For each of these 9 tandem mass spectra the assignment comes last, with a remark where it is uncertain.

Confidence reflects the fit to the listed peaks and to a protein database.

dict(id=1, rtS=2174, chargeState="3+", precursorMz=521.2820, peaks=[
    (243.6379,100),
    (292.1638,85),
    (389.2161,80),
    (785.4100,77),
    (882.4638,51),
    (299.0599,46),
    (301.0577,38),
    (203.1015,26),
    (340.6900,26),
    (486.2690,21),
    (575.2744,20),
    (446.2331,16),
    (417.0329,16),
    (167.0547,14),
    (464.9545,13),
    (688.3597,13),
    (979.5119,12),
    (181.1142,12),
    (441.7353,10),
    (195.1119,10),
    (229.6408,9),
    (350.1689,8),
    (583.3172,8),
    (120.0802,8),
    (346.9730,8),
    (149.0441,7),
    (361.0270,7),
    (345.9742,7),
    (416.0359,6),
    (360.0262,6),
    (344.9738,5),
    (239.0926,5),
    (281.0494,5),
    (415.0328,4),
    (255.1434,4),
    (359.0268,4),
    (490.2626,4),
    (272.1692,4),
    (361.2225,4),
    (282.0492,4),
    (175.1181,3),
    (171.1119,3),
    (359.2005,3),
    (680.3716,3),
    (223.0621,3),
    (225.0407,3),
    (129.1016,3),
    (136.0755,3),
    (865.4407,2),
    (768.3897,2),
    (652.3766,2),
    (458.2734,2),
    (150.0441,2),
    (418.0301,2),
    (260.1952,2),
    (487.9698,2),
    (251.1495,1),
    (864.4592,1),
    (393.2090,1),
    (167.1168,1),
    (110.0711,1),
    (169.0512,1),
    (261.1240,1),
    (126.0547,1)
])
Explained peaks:
y1+ +R: 175.1181
y2+ +P: 272.1692
y3+ +S: 359.2005
y4+ +S: 446.2331
y5+ +E: 575.2744
y6+ +L: 688.3597
y7+ +P: 785.4100
y7++: 393.2090
y8+ +P: 882.4638
y8++: 441.7353
y9+ +P: 979.5119
y9++: 490.2626
b2+ +PP: 195.1119
b3+ +P: 292.1638
b4+ +P: 389.2161
b5+ +P: 486.2690
b6+ +P: 583.3172
b7+ +P: 680.3716
y2-NH3+: 255.1434
y7-NH3+: 768.3897
y8-H2O+: 864.4592
y8-NH3+: 865.4407
a2+: 167.1168
a4+: 361.2225
a5+: 458.2734
a7+: 652.3766
Proposed peptides:
* PPPPPPPPPLESSPR | 0.99
Formula: C73H112N18O20
Intensity explained: 52%
From protein: E3 ubiquitin-protein ligase UBR4 (UBR4, Q5T4S7)

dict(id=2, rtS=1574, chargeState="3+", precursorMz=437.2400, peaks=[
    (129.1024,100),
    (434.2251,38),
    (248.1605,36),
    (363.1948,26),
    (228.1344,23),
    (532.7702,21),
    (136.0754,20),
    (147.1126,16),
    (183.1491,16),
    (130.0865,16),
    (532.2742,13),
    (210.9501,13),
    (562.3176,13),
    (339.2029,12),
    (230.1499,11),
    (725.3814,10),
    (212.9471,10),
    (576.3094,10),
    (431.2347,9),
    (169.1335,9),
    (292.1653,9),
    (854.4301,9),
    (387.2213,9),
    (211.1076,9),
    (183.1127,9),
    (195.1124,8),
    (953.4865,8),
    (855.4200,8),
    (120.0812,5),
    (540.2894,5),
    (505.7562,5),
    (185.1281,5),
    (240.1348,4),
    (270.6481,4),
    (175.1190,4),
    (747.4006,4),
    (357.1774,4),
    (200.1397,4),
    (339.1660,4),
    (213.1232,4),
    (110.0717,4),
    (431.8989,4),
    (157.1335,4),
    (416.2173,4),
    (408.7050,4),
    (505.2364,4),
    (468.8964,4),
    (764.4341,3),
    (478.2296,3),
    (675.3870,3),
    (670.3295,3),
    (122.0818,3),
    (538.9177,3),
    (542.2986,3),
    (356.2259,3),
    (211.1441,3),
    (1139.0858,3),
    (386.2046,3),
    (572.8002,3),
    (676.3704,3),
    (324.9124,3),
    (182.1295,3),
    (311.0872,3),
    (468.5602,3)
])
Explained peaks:
y1+ +K: 147.1126
y2+ +T: 248.1605
y4+ +GE: 434.2251
y5+ +K: 562.3176
y6+ +Y: 725.3814
y6++: 363.1948
y7+ +E: 854.4301
y8+ +V: 953.4865
b3+ +KVQ: 356.2259
b6+ +VEY: 747.4006
y1-H2O+: 129.1024
y1-NH3+: 130.0865
y2-H2O+: 230.1499
y4-H2O+: 416.2173
y9-H2O++: 532.2742
y9-NH3++: 532.7702
b2-NH3+: 211.1441
b3-NH3+: 339.2029
b10-H2O++: 572.8002
precursor-NH3+++: 431.2347
int VQ-CO: 200.1397
int VQ: 228.1344
int YK: 292.1653
int QVE-H2O: 339.1660
int QVE: 357.1774
int EYKG: 478.2296
imm. Y: 136.0754
Proposed peptides:
* KVQVEYKGETK with an M+1 precursor | 0.85
* other | 0.15
Formula: C58H97N15O19
Intensity explained: 68%

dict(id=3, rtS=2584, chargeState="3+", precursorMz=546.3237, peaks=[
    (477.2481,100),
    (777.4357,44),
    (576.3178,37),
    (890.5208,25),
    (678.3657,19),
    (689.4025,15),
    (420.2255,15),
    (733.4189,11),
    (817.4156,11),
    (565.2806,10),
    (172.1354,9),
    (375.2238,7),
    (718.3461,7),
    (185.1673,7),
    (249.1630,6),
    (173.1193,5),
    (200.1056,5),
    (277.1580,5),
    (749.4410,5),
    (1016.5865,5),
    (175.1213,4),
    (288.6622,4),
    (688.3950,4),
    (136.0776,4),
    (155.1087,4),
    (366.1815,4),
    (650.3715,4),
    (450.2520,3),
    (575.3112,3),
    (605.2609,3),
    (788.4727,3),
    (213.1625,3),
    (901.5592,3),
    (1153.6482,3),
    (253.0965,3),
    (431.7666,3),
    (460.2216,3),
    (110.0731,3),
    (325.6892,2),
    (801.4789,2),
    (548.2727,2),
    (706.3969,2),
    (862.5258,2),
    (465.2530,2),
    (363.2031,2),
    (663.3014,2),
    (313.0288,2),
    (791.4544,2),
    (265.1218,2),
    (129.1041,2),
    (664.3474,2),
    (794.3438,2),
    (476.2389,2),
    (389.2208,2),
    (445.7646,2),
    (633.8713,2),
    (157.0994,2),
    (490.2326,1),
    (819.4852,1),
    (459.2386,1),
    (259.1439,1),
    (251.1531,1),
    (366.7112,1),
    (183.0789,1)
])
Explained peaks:
y1+ +R: 175.1213
y3+ +ST: 363.2031
y4+ +G: 420.2255
y5+ +G: 477.2481
y6+ +V: 576.3178
y6++: 288.6622
y7+ +L: 689.4025
y8+ +V: 788.4727
y9+ +I: 901.5592
y10+ +D: 1016.5865
y11+ +H: 1153.6482
y12++ +I: 633.8713
y2-NH3+: 259.1439
y5-H2O+: 459.2386
y5-NH3+: 460.2216
int VG-CO: 129.1041
int VG: 157.0994
int IV-CO: 185.1673
int IV: 213.1625
int IH: 251.1531
int HD: 253.0965
int IHD: 366.1815
int HDIV: 465.2530
imm. H: 110.0731
Proposed peptides:
* [+43.0058]-KAKIHDIVLVGGSTR | 0.98
Formula: C71H125N23O21
Intensity explained: 49%
From protein: Heat shock 70 kDa protein 1-like (HSPA1L, P34931)

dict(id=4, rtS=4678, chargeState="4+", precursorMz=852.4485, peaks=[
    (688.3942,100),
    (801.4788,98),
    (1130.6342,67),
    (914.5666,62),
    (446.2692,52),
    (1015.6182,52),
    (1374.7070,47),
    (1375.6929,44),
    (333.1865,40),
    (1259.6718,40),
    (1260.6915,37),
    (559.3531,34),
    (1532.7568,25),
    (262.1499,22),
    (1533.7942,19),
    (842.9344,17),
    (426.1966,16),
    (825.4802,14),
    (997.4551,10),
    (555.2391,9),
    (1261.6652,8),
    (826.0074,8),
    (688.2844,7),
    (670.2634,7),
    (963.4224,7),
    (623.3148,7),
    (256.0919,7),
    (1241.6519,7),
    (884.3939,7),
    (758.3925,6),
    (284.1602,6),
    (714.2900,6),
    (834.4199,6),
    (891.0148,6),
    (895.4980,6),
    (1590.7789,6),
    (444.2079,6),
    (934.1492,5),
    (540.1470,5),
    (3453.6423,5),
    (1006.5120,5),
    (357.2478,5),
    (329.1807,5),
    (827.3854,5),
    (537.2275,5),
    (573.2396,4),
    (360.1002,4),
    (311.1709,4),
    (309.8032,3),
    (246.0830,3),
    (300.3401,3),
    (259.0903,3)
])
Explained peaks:
y2+ +SR: 262.1499
y3+ +A: 333.1865
y4+ +L: 446.2692
y5+ +I: 559.3531
y6+ +E: 688.3942
y7+ +I: 801.4788
y8+ +L: 914.5666
y12+: 1375.6929
b10+: 1259.6718
b10-H2O+: 1241.6519
Proposed peptides:
* [+42.0106]-TVLYDVQELRRAMKGAGTDEGC[+57.0215]LIEILASR | 0.90
Formula: C145H244N42O48S2
Intensity explained: 51%
From protein: Annexin A4 (ANXA4, P09525)

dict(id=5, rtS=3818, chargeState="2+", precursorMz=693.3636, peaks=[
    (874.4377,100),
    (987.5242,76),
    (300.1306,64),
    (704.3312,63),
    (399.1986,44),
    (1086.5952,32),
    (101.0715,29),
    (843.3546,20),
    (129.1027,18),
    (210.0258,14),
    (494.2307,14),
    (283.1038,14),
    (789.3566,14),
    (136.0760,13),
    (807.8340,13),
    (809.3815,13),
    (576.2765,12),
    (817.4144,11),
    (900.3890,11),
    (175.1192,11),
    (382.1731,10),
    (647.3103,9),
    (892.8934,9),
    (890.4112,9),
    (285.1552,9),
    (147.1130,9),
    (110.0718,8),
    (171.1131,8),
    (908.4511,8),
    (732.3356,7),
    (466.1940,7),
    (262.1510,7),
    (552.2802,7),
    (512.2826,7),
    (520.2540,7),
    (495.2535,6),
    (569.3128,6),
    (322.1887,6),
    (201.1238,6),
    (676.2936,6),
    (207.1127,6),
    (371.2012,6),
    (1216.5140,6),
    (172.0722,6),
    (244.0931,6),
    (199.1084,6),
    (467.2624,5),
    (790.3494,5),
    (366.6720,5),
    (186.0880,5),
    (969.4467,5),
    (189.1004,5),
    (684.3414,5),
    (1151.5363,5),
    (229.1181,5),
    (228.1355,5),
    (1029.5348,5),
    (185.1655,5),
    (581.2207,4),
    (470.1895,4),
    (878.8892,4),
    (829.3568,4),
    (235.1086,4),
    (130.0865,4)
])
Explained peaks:
y1+ +R: 175.1192
y2+ +S: 262.1510
y5+ +GQQ[+0.9840]: 576.2765
y6+ +A: 647.3103
y7+ +G: 704.3312
y8+ +I: 817.4144
y9+ +G: 874.4377
y10+ +I: 987.5242
y11+ +V: 1086.5952
b2+ +NG: 172.0722
b3+ +Q: 300.1306
b4+ +V: 399.1986
b5+ +I: 512.2826
b3-NH3+: 283.1038
b4-NH3+: 382.1731
b5-NH3+: 495.2535
b6-NH3+: 552.2802
a4+: 371.2012
int IG: 171.1131
int GQ: 186.0880
int QV: 228.1355
int GQV: 285.1552
imm. Q: 101.0715
Proposed peptides:
* NGQVIGIGAGQQ[+0.9840]SR | 0.55
* NGQVIGIGAGQ[+0.9840]QSR | 0.40
From protein: Bifunctional purine biosynthesis protein ATIC (ATIC, P31939)

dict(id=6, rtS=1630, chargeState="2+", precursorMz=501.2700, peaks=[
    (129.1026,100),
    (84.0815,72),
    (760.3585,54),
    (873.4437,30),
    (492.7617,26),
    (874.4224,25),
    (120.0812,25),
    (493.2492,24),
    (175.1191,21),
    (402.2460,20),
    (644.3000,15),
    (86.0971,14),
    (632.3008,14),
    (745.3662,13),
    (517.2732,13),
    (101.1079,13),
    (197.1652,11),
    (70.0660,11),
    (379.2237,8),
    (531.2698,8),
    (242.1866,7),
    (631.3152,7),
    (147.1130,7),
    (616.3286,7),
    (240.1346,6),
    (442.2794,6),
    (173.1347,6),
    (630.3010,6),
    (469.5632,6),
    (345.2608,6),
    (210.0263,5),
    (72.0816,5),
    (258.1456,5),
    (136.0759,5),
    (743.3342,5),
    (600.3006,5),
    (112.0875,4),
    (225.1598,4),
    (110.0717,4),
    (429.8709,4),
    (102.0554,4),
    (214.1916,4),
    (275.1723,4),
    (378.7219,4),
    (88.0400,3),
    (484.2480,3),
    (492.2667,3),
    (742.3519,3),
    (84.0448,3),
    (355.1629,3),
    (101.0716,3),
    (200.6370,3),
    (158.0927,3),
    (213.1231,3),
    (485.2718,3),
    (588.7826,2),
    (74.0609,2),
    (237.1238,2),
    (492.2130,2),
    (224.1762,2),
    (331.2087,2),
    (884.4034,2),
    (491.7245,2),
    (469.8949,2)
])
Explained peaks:
y1+ +R: 175.1191
y3+ +GV: 331.2087
y4+ +A: 402.2460
y5+ +D: 517.2732
y6+ +N[+0.9840]: 632.3008
y7+ +Q: 760.3585
y8+ +I: 873.4437
b2+ +KI: 242.1866
b4+ +QN[+0.9840]: 485.2718
b5+ +D: 600.3006
y1-NH3+: 158.0927
y7-H2O+: 742.3519
y7-NH3+: 743.3342
b2-H2O+: 224.1762
b2-NH3+: 225.1598
a1+: 101.1079
a2+: 214.1916
precursor-H2O++: 492.2667
precursor-NH3++: 492.7617
imm. V: 72.0816
imm. Q-NH3: 84.0448
imm. K-NH3: 84.0815
imm. L/I: 86.0971
imm. D: 88.0400
imm. Q: 101.0716
imm. R-NH3: 112.0875
Proposed peptides:
* KIQN[+0.9840]DAGVR | 0.75
* KIQ[+0.9840]NDAGVR | 0.15

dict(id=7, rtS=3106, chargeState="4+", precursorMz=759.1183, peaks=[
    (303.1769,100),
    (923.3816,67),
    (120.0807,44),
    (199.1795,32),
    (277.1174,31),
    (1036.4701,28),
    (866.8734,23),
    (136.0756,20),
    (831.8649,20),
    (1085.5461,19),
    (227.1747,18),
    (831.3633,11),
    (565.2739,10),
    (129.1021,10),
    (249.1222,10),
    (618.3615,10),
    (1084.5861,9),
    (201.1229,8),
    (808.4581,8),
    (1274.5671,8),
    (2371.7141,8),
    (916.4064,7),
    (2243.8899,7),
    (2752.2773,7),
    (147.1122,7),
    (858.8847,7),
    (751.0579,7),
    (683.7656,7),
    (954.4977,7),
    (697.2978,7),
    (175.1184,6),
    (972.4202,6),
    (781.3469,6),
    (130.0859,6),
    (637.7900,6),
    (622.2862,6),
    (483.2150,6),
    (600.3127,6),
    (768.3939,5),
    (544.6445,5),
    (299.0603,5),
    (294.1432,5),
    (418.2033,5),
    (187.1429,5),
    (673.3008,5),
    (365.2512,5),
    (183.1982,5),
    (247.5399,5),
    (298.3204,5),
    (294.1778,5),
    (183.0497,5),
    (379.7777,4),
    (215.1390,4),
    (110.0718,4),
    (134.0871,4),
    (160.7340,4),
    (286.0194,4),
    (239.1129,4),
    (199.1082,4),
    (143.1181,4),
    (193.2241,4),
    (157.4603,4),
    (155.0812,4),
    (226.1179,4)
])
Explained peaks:
y1+ +R: 175.1184
y2+ +Q: 303.1769
y3+ +D: 418.2033
y4+ +F: 565.2739
y8+: 923.3816
y9+ +L: 1036.4701
y11+ +TH: 1274.5671
y11++: 637.7900
y15++: 831.3633
y16++ +A: 866.8734
y17++ +V: 916.4064
b2+ +LL: 227.1747
b8-H2O+: 808.4581
b10-NH3+: 1085.5461
a2+: 199.1795
int LT-CO: 187.1429
int LT: 215.1390
int TH: 239.1129
int FE-CO: 249.1222
int FE: 277.1174
imm. H: 110.0718
imm. F: 120.0807
y15++ isotope: 831.8649
Proposed peptides:
* LLTIDNGVFEVVATNGDTHLGGEDFDQR with an M+1 precursor | 0.90
Formula: C131H202N36O47
Intensity explained: 65%
From protein: Endoplasmic reticulum chaperone BiP (HSPA5, P11021)

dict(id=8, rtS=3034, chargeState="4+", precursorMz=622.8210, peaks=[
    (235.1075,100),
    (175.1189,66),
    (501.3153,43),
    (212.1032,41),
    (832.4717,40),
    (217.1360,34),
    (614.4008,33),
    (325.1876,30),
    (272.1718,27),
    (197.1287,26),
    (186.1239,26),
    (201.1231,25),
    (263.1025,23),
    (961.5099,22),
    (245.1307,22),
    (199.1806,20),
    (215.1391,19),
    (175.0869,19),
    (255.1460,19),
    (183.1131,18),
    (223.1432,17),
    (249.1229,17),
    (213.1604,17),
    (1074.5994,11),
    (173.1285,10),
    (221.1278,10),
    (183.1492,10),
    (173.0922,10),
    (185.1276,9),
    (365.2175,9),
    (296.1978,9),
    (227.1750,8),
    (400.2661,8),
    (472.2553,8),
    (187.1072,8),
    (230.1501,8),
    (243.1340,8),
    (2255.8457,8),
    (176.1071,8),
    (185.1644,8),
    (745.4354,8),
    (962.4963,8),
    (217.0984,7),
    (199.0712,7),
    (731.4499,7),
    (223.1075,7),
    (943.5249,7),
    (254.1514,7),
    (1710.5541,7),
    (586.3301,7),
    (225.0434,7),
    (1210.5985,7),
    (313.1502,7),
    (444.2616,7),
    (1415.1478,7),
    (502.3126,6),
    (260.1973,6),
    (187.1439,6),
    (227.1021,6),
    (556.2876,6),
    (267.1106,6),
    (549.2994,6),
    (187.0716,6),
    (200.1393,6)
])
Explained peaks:
y1+ +R: 175.1189
y2+ +P: 272.1718
y3+ +K: 400.2661
y4+ +T: 501.3153
y5+ +I: 614.4008
y6+ +M: 745.4354
y7+ +S: 832.4717
y8+ +E: 961.5099
y9+ +L: 1074.5994
y2-NH3+: 255.1460
y8-H2O++: 472.2553
int PVV: 296.1978
Proposed peptides:
* [+43.0058]-N[+0.9840]LAGKPVVC[+57.0215]ATQMLESMITKPR | 0.60
* [+43.0058]-NLAGKPVVC[+57.0215]ATQ[+0.9840]MLESMITKPR | 0.25
* other | 0.15
From protein: Pyruvate kinase PKLR (PKLR, P30613)

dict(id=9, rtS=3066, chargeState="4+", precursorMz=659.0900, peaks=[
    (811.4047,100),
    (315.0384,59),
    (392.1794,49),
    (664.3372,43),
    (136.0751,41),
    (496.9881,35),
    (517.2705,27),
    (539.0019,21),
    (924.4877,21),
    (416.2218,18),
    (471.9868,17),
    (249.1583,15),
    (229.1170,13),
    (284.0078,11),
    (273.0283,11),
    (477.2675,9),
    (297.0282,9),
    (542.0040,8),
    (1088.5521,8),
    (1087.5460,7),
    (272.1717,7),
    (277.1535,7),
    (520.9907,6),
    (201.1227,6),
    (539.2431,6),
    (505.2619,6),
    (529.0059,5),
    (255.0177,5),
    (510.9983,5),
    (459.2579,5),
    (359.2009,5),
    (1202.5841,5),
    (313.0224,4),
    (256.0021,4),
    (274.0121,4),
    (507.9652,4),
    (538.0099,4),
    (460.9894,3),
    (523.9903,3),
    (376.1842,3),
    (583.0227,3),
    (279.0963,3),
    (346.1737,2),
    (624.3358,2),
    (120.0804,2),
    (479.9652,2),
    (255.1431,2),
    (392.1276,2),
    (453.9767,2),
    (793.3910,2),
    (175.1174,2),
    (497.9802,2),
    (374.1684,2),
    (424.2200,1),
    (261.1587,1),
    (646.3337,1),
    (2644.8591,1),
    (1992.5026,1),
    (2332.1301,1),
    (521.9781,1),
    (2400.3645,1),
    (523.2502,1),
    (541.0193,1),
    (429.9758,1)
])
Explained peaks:
y1+ +R: 175.1174
y2+ +P: 272.1717
y3+ +S: 359.2009
y4+ +G: 416.2218
y5+ +T: 517.2705
y6+ +F: 664.3372
y9+ +YIF: 1087.5460
y10+ +D: 1202.5841
b8+: 811.4047
b9+ +L: 924.4877
y6-H2O+: 646.3337
b8-H2O+: 793.3910
a3+: 255.1431
int LD-CO: 201.1227
int LD: 229.1170
int YI-CO: 249.1583
int IF: 261.1587
int YI: 277.1535
int DY: 279.0963
int LDY: 392.1794
int YIF: 424.2200
int LDYI: 505.2619
int DYIF: 539.2431
imm. F: 120.0804
imm. Y: 136.0751
y9+ isotope: 1088.5521
Proposed peptides:
* GPQETGQLLEHKLDYIFFTGSPR | 0.90
Formula: C120H181N31O36
Intensity explained: 60%
From protein: Aldehyde dehydrogenase family 3 member B2 (ALDH3B2, P48448)

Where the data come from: The sample is from Homo sapiens. Ion dissociation was performed by HCD.